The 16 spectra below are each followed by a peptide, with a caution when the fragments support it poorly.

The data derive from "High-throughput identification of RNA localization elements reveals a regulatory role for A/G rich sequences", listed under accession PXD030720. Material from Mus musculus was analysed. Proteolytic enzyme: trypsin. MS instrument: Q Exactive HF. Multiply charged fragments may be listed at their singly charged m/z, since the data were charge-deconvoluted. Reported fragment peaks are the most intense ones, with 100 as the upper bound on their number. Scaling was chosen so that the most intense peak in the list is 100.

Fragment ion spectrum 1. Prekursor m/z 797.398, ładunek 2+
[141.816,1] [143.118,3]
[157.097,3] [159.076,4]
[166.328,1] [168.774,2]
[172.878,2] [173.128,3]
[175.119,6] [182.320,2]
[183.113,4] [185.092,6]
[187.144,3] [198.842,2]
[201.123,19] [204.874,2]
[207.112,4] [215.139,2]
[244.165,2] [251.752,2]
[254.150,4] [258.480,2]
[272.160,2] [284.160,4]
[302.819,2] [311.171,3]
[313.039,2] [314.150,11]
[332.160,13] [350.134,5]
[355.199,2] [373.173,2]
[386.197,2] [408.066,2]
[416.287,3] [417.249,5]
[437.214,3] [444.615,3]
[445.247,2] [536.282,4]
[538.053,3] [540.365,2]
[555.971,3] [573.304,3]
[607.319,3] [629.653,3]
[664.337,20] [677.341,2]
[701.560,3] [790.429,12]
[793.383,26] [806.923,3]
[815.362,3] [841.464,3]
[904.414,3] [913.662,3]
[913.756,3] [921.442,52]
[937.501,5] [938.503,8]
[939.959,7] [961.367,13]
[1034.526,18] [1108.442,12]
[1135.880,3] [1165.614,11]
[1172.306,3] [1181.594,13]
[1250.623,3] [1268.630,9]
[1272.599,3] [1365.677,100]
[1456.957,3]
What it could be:
  EVPSFLQEGAVFDR: 99%
Chemical formula: C72H108N18O23; Calculated monoisotopic mass: 1592.7835 Da; Share of listed intensity explained: 63%; Source protein: 1-phosphatidylinositol 4,5-bisphosphate phosphodiesterase (Plcb4, Q91UZ1)
Annotation:
* 157.097 = internal PS-CO
* 175.119 = y1
* 185.092 = internal PS
* 201.123 = a2
* 284.160 = internal VPS
* 314.150 = internal PSF-H2O
* 332.160 = internal PSF
* 437.214 = y3
* 445.247 = internal PSFL
* 536.282 = y4
* 573.304 = internal PSFLQ
* 607.319 = y5
* 664.337 = y6
* 793.383 = y7
* 904.414 = y8-NH3
* 921.442 = y8
* 1034.526 = y9
* 1181.594 = y10
* 1250.623 = y11-H2O
* 1268.630 = y11
* 1365.677 = y12

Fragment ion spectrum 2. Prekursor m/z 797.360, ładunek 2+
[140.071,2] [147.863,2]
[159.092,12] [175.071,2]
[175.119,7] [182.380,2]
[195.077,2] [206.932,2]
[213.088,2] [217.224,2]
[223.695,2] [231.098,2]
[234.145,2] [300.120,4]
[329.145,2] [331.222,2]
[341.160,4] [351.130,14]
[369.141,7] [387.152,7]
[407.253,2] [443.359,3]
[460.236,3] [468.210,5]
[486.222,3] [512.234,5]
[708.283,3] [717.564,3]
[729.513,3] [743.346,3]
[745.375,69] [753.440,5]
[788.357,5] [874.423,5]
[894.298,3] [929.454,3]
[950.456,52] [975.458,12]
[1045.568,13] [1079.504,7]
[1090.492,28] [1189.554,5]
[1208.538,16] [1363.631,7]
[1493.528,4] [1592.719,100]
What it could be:
  ETSSVDTEPGLEDSK: 99%
Chemical formula: C64H104N16O31; Calculated monoisotopic mass: 1592.7053 Da; Share of listed intensity explained: 35%; Source protein: Jouberin (Ahi1, Q8K3E5)
Annotation:
* 213.088 = b2-H2O
* 231.098 = b2
* 234.145 = y2
* 300.120 = b3-H2O
* 387.152 = b4-H2O
* 486.222 = b5-H2O
* 512.234 = internal PGLED
* 745.375 = y7
* 788.357 = p-H2O++
* 874.423 = y8
* 975.458 = y9
* 1090.492 = y10
* 1189.554 = y11
* 1363.631 = y13

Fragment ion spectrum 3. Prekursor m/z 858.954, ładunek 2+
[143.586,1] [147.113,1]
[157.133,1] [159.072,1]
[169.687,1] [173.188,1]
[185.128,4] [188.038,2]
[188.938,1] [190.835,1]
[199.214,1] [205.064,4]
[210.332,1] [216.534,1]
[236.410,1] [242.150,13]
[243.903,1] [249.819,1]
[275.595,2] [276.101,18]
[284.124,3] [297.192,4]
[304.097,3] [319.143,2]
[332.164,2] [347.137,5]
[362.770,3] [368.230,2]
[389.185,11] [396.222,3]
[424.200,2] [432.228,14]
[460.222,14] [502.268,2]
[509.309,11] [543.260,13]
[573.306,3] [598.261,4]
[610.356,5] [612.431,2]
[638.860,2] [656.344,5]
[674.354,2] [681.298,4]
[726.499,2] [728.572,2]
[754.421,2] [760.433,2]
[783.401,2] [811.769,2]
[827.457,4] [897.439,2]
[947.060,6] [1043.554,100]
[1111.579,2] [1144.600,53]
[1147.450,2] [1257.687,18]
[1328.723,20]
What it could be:
  LAGM(ox)ALTPADWQTVVK: 99%
Chemical formula: C77H125N19O23S; Calculated monoisotopic mass: 1715.8916 Da; Share of listed intensity explained: 79%
Annotation:
* 147.113 = y1
* 157.133 = a2
* 185.128 = b2
* 205.064 = internal GM(ox)
* 242.150 = b3
* 276.101 = internal AGM(ox)
* 284.124 = internal PAD
* 332.164 = internal M(ox)AL
* 347.137 = internal AGM(ox)A
* 389.185 = b4
* 396.222 = b5-CH4SO
* 432.228 = a5
* 460.222 = b5
* 509.309 = b6-CH4SO
* 573.306 = b6
* 598.261 = internal PADWQ
* 610.356 = b7-CH4SO
* 656.344 = b7-H2O
* 674.354 = b7
* 760.433 = y6
* 1043.554 = y9
* 1144.600 = y10
* 1257.687 = y11
* 1328.723 = y12

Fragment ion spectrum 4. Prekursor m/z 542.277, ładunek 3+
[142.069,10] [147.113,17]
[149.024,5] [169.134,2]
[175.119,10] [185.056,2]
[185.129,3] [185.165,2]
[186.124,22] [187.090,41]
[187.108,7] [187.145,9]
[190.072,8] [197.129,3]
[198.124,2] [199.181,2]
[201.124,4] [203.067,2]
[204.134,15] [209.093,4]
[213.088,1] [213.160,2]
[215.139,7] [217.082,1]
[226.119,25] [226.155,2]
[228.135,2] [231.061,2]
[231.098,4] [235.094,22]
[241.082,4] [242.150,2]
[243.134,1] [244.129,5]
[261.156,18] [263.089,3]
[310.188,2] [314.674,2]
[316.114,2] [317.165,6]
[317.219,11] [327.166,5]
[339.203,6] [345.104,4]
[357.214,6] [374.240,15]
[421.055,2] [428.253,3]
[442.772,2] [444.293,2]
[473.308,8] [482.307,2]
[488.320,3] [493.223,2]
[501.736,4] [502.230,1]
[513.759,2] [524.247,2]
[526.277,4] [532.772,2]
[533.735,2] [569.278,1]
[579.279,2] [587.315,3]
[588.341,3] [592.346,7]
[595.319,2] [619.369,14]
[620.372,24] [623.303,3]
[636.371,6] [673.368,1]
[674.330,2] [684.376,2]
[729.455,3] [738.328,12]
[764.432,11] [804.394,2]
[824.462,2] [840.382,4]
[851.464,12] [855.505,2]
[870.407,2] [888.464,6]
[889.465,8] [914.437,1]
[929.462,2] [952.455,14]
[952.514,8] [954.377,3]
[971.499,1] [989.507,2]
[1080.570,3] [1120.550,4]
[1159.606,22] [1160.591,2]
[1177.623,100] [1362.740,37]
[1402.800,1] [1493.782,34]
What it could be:
  MMGKPQTSGAYVLNK: 99%
Chemical formula: C70H117N19O21S2; Calculated monoisotopic mass: 1623.8113 Da; Share of listed intensity explained: 54%; Source protein: RNA-binding protein 27 (Rbm27, Q5SFM8)
Annotation:
* 147.113 = y1
* 185.165 = internal VL-CO
* 186.124 = internal GK
* 198.124 = internal PQ-CO
* 213.160 = internal VL
* 226.119 = internal PQ
* 226.155 = internal KP
* 228.135 = internal LN
* 235.094 = a2
* 244.129 = y2-NH3
* 261.156 = y2
* 263.089 = b2
* 317.165 = internal MGK
* 327.166 = internal PQT
* 357.214 = y3-NH3
* 374.240 = y3
* 473.308 = y4
* 636.371 = y5
* 674.330 = b13-NH3++
* 764.432 = y7
* 851.464 = y8
* 952.514 = y9
* 1080.570 = y10
* 1159.606 = y11-H2O
* 1160.591 = y11-NH3
* 1177.623 = y11
* 1362.740 = y13
* 1493.782 = y14

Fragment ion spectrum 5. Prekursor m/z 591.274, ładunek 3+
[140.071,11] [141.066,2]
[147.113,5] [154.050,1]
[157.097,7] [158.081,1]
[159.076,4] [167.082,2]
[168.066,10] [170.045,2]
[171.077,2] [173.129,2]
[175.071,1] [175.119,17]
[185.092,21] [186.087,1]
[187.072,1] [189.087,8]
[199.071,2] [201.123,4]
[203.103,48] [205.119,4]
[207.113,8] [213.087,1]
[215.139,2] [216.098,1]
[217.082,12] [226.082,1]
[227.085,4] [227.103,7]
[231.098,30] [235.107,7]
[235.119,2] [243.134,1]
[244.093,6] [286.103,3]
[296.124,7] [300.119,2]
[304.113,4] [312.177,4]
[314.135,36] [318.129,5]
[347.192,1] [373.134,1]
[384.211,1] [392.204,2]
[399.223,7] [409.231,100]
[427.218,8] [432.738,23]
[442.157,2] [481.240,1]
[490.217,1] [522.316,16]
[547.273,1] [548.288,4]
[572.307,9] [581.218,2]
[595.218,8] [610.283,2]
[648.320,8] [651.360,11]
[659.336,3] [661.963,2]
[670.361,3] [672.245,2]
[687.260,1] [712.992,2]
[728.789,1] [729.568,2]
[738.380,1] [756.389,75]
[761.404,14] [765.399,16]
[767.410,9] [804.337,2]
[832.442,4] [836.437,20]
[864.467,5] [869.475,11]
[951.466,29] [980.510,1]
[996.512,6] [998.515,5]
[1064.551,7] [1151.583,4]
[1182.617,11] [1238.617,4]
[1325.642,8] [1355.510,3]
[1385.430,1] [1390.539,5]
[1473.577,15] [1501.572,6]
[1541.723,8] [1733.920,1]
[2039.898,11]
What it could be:
  TESESSSLDANEIPHR: 99%
Chemical formula: C71H114N22O31; Calculated monoisotopic mass: 1770.8020 Da; Share of listed intensity explained: 49%; Source protein: Large subunit GTPase 1 homolog (Lsg1, Q3UM18)
Annotation:
* 159.076 = internal DA-CO
* 173.129 = internal SL-CO
* 175.071 = internal SS
* 175.119 = y1
* 186.087 = internal AN
* 187.072 = internal DA
* 189.087 = internal ES-CO
* 199.071 = internal ES-H2O
* 201.123 = internal SL
* 203.103 = a2
* 205.119 = y3++
* 213.087 = b2-H2O
* 215.139 = internal EI-CO
* 216.098 = internal NE-CO
* 217.082 = internal ES
* 226.082 = internal NE-H2O
* 231.098 = b2
* 235.119 = internal PH
* 243.134 = internal EI
* 244.093 = internal NE
* 286.103 = internal SES-H2O
* 300.119 = b3-H2O
* 304.113 = internal SES
* 312.177 = y2
* 318.129 = b3
* 392.204 = y3-NH3
* 409.231 = y3
* 522.316 = y4
* 651.360 = y5
* 765.399 = y6
* 836.437 = y7
* 951.466 = y8
* 1064.551 = y9
* 1151.583 = y10
* 1238.617 = y11
* 1325.642 = y12
* 1541.723 = y14

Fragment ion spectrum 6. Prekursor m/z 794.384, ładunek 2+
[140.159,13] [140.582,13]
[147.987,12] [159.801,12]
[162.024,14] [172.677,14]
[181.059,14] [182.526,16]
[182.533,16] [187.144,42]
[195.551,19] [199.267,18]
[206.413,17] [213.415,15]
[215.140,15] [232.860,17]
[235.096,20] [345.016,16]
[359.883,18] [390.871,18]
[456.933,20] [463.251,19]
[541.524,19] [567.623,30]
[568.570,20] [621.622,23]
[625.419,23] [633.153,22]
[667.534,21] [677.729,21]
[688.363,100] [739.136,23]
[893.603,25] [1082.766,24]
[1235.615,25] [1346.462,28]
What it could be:
  TIEGENQQPQSQTK: 60%
  other: 40%
Annotation:
* 187.144 = a2
* 215.140 = b2
* 463.251 = y4
* 688.363 = y6

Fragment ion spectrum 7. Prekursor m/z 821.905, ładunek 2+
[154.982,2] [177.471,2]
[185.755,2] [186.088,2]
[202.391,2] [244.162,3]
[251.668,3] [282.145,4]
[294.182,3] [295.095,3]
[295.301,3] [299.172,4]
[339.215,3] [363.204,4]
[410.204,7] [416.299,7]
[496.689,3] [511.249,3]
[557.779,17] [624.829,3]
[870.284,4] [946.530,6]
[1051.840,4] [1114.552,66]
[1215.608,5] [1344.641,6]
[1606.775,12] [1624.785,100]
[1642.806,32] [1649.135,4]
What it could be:
  QGIETPEDQNDLRK: 90%
Chemical formula: C67H111N21O27; Calculated monoisotopic mass: 1641.7958 Da; Share of listed intensity explained: 48%; Source protein: Splicing factor 1 (Sf1, Q64213)
Annotation:
* 186.088 = b2
* 282.145 = b3-NH3
* 299.172 = b3
* 410.204 = b4-H2O
* 416.299 = y3
* 511.249 = b5-H2O
* 557.779 = y9++
* 1114.552 = y9
* 1215.608 = y10
* 1344.641 = y11
* 1642.806 = p

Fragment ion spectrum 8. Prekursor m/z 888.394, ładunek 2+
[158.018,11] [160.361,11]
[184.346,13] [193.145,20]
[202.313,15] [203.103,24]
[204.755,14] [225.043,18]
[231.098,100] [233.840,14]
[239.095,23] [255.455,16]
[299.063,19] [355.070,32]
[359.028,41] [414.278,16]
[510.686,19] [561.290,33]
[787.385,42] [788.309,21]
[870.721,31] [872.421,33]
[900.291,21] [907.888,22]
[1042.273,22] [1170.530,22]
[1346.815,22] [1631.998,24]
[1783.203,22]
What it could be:
  TEVQTDDAEPEPTESK: 60%
  other: 40%
Annotation:
* 203.103 = a2
* 231.098 = b2
* 561.290 = y5
* 787.385 = y7

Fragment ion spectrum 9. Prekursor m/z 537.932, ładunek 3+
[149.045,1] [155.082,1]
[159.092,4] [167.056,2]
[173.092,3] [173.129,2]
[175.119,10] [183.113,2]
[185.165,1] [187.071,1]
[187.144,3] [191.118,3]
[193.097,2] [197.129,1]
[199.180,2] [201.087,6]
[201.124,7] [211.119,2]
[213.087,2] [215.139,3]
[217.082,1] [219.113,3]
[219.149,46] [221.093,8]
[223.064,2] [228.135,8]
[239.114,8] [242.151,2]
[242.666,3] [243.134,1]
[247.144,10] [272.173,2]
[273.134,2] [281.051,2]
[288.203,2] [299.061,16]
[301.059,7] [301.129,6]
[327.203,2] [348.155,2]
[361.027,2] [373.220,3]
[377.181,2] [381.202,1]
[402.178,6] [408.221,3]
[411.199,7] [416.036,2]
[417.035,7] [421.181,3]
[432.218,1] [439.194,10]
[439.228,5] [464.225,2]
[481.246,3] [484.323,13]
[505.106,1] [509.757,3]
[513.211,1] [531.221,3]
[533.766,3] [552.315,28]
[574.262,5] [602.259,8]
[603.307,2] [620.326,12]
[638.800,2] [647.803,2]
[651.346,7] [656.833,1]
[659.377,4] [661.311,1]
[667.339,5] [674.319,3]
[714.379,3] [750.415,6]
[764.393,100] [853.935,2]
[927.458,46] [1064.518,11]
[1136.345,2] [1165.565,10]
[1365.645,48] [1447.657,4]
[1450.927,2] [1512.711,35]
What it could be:
  VFAETHYPDIYTR: 99%
Chemical formula: C75H106N18O22; Calculated monoisotopic mass: 1610.7729 Da; Share of listed intensity explained: 67%
Annotation:
* 173.092 = internal AE-CO
* 175.119 = y1
* 191.118 = internal FA-CO
* 201.087 = internal AE
* 211.119 = internal TH-CO
* 213.087 = internal PD
* 219.113 = internal FA
* 219.149 = a2
* 239.114 = internal TH
* 247.144 = b2
* 273.134 = internal HY-CO
* 301.129 = internal HY
* 348.155 = internal FAE
* 402.178 = internal THY
* 439.194 = internal AETH
* 439.228 = y3
* 513.211 = internal HYPD
* 531.221 = internal ETHY
* 552.315 = y4
* 638.800 = y10-H2O++
* 647.803 = y10++
* 667.339 = y5
* 674.319 = y11-H2O++
* 764.393 = y6
* 927.458 = y7
* 1064.518 = y8
* 1165.565 = y9
* 1365.645 = y11
* 1512.711 = y12

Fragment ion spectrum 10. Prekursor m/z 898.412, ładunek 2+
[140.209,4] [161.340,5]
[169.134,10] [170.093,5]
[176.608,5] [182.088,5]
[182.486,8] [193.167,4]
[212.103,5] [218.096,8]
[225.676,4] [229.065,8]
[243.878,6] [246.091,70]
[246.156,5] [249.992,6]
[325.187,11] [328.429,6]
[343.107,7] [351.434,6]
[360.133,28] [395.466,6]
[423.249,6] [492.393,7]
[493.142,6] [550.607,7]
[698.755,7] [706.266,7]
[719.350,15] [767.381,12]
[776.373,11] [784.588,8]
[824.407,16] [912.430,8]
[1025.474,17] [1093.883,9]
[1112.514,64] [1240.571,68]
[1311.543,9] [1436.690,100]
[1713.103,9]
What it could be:
  NMNPVQSNSGPYFNAR: 99%
Chemical formula: C76H114N24O25S; Calculated monoisotopic mass: 1794.8108 Da; Share of listed intensity explained: 69%; Source protein: Zinc finger matrin-type protein 3 (Zmat3, O54836)
Annotation:
* 212.103 = internal NP
* 218.096 = a2
* 229.065 = b2-NH3
* 246.091 = b2
* 246.156 = y2
* 325.187 = internal PVQ
* 343.107 = b3-NH3
* 360.133 = b3
* 767.381 = y6
* 824.407 = y7
* 1025.474 = y9
* 1112.514 = y10
* 1240.571 = y11
* 1436.690 = y13

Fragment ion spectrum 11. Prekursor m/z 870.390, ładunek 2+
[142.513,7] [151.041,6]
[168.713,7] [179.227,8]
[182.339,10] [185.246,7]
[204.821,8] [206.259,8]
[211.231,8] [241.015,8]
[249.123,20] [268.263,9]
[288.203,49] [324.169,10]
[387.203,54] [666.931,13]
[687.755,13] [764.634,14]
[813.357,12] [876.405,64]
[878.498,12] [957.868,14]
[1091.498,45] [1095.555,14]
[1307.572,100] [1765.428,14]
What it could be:
  EFGVSESQGTDAEDLR: 90%
Chemical formula: C71H110N20O31; Calculated monoisotopic mass: 1738.7646 Da; Share of listed intensity explained: 52%; Source protein: Transport and Golgi organization protein 1 homolog (Mia3, Q8BI84)
Annotation:
* 249.123 = a2
* 288.203 = y2
* 876.405 = y8
* 1091.498 = y10
* 1307.572 = y12

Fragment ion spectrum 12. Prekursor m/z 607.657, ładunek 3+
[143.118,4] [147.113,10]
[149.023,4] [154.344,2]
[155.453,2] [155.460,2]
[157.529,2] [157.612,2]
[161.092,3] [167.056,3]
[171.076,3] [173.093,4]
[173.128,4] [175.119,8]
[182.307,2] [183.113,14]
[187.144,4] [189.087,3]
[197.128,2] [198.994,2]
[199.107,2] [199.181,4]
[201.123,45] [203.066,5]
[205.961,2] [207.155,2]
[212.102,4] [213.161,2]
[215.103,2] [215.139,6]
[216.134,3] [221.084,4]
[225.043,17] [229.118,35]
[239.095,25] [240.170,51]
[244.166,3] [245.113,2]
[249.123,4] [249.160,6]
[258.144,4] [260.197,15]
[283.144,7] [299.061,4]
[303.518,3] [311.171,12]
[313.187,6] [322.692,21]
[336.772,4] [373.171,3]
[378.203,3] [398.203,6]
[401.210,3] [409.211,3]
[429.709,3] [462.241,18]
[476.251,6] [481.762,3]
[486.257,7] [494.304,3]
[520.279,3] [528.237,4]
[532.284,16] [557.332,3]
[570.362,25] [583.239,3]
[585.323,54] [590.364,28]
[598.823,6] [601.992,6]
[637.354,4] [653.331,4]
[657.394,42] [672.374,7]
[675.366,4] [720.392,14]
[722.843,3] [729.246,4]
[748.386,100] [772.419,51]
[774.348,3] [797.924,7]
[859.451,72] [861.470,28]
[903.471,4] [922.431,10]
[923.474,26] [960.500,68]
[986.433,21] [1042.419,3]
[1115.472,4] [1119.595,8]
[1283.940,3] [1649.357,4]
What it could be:
  KEDLVYLTSDSPNVLK: 99%
Chemical formula: C81H133N19O28; Calculated monoisotopic mass: 1819.9567 Da; Share of listed intensity explained: 59%; Source protein: tRNA methyltransferase 10 homolog A (Trmt10a, Q8C1Z8)
Annotation:
* 147.113 = y1
* 161.092 = internal TS-CO
* 171.076 = internal TS-H2O
* 187.144 = internal LT-CO
* 189.087 = internal TS
* 197.128 = internal LT-H2O
* 201.123 = internal DL-CO
* 203.066 = internal SD
* 212.102 = internal PN
* 213.161 = internal LV
* 215.139 = internal LT
* 229.118 = internal DL
* 258.144 = b2
* 260.197 = y2
* 311.171 = internal PNV
* 373.171 = b3
* 378.203 = y7-NH3++
* 398.203 = internal SPNV
* 481.762 = b8++
* 486.257 = b4
* 557.332 = a5
* 570.362 = y5
* 585.323 = b5
* 657.394 = y6
* 720.392 = a6
* 722.843 = b13-H2O++
* 748.386 = b6
* 772.419 = y7
* 859.451 = y8
* 861.470 = b7
* 960.500 = y9

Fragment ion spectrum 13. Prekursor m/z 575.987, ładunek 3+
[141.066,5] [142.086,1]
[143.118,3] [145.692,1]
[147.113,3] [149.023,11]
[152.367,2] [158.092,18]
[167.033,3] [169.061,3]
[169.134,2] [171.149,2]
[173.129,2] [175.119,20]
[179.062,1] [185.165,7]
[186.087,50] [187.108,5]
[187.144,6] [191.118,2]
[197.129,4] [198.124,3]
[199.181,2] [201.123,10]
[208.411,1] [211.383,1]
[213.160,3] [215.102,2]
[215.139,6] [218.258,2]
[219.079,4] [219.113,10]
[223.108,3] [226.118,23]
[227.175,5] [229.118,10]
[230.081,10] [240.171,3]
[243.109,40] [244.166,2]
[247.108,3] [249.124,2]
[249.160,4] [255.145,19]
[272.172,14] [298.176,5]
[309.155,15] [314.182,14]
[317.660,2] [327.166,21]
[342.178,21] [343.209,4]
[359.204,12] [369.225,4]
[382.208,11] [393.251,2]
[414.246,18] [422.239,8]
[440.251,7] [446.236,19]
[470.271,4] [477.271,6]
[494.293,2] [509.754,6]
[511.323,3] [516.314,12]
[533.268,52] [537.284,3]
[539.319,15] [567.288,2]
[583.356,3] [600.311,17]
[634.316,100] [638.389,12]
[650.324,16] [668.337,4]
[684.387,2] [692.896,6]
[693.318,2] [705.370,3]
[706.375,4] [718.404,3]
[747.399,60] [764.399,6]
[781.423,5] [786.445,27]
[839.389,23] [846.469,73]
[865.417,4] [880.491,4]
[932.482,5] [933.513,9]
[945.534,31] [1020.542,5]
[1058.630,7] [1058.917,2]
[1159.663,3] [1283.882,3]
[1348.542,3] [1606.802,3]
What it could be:
  NAGVPQTLVVITSSSPR: 99%
Chemical formula: C74H128N22O25; Calculated monoisotopic mass: 1724.9421 Da; Share of listed intensity explained: 71%; Source protein: Collagen alpha-5(VI) chain (Col6a5, A6H584)
Annotation:
* 158.092 = a2
* 169.061 = b2-NH3
* 169.134 = internal VP-CO
* 175.119 = y1
* 185.165 = internal LV-CO
* 186.087 = b2
* 187.144 = internal TL-CO
* 197.129 = internal VP
* 198.124 = internal PQ-CO
* 213.160 = internal LV
* 215.139 = internal TL
* 226.118 = internal PQ
* 243.109 = b3
* 255.145 = y2-NH3
* 272.172 = y2
* 309.155 = internal PQT-H2O
* 314.182 = a4
* 317.660 = y6++
* 327.166 = internal PQT
* 342.178 = b4
* 359.204 = y3
* 382.208 = internal GVPQ
* 440.251 = internal PQTL
* 446.236 = y4
* 533.268 = y5
* 539.319 = internal PQTLV
* 567.288 = b6
* 634.316 = y6
* 638.389 = internal PQTLVV
* 650.324 = b7-H2O
* 668.337 = b7
* 684.387 = y13-NH3++
* 692.896 = y13++
* 747.399 = y7
* 764.399 = b8-NH3
* 781.423 = b8
* 846.469 = y8
* 880.491 = b9
* 945.534 = y9
* 1058.630 = y10
* 1159.663 = y11

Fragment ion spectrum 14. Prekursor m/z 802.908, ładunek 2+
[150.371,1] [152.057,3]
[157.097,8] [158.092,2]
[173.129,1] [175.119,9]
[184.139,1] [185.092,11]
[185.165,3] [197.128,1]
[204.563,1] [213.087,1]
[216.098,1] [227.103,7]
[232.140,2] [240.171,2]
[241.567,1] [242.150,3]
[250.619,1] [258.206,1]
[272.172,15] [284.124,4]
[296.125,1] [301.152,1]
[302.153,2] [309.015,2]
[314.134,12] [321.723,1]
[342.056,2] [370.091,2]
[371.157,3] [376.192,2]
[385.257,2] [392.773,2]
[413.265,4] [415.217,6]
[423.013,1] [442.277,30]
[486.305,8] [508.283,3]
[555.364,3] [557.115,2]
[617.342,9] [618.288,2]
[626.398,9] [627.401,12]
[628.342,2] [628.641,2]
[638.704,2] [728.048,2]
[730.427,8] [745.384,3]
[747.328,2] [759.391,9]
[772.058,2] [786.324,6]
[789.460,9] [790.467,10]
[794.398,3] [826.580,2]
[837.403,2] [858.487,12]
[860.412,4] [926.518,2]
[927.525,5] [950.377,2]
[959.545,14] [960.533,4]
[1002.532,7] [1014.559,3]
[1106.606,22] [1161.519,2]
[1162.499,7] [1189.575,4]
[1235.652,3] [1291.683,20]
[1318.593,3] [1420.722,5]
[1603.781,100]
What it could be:
  SPEGQFTQLMTLPR: 99%
Chemical formula: C70H113N19O22S; Calculated monoisotopic mass: 1603.8028 Da; Share of listed intensity explained: 37%; Source protein: Phosphatidate cytidylyltransferase, mitochondrial (Tamm41, Q3TUH1)
Annotation:
* 157.097 = a2
* 158.092 = y1-NH3
* 175.119 = y1
* 185.092 = b2
* 272.172 = y2
* 284.124 = internal PEG
* 296.125 = b3-H2O
* 314.134 = b3
* 371.157 = b4
* 385.257 = y3
* 486.305 = y4
* 617.342 = y5
* 730.427 = y6
* 747.328 = b7
* 759.391 = y13++
* 794.398 = p-NH3++
* 858.487 = y7
* 959.545 = y8
* 1106.606 = y9
* 1291.683 = y11
* 1420.722 = y12

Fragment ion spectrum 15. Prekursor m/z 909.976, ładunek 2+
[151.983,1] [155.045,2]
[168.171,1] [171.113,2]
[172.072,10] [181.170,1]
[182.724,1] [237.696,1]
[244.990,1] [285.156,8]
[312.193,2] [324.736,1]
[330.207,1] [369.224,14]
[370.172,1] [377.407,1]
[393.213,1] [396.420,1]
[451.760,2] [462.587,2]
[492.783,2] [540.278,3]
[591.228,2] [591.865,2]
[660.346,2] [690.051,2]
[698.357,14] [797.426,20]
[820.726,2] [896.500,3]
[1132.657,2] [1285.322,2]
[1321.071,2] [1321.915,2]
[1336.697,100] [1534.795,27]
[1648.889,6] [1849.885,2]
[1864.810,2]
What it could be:
  GNLPTPGSQAVVGGSQPPR: 90%
Chemical formula: C77H127N25O26; Calculated monoisotopic mass: 1817.9384 Da; Share of listed intensity explained: 81%; Source protein: E3 ubiquitin-protein ligase ZNF598 (Znf598, Q80YR4)
Annotation:
* 155.045 = b2-NH3
* 171.113 = internal AV
* 172.072 = b2
* 285.156 = b3
* 312.193 = internal LPT
* 369.224 = y3
* 370.172 = internal PGSQ
* 540.278 = internal PGSQAV
* 698.357 = y7
* 797.426 = y8
* 896.500 = y9
* 1336.697 = y14
* 1534.795 = y16

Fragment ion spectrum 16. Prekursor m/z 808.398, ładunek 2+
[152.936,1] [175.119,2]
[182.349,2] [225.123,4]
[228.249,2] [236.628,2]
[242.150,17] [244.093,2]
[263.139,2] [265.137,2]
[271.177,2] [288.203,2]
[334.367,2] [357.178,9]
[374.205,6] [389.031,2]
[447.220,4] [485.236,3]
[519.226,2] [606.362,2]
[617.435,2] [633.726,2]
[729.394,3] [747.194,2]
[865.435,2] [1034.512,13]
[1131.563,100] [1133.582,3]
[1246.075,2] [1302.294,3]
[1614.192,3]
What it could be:
  IQDQPPGNSSGTSLSK: 90%
Chemical formula: C66H110N20O27; Calculated monoisotopic mass: 1614.7849 Da; Share of listed intensity explained: 72%; Source protein: Nesprin-2 (Syne2, Q6ZWQ0)
Annotation:
* 225.123 = b2-NH3
* 242.150 = b2
* 244.093 = internal QD
* 357.178 = b3
* 485.236 = b4
* 1034.512 = y11
* 1131.563 = y12